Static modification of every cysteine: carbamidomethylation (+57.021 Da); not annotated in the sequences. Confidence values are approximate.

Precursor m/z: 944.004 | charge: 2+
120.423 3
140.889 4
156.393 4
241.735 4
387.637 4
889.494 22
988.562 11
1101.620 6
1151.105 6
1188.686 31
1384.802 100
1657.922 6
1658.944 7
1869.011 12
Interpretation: QTSGEPVSLVCGSLLLAR
Reliability: probable, 90%
Elemental formula: C80H139N23O27S; Theoretical neutral mass: 1885.9931 Da; Share of listed intensity explained: 74%; Backbone bonds with an ion: 4 of 17; Source protein: Protein transport protein Sec31A isoform X1 (LOC113497802, A0A7E5VYH3); Residues: 615-632; Measured neutral mass: 1885.993 Da; Order not shown by the fragments: Q1-E5, P6-V7, S8-L9, C11-R18
Matched peaks:
889.494  y8
988.562  y9
1188.686  y11
1384.802  y13

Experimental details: Organisms in this study: Spodoptera frugiperda and Trichoplusia ni. Sample conditions: strain: High Five; material: cells; extract: tryptic peptides, high pH reversed-phase prefractionated; method: MaxQuant Andromeda peak list, HCD FTMS. The enzyme used for digestion was trypsin. These are deconvoluted peaks, so an ion of higher charge, the precursor included, can appear at its 1+ m/z.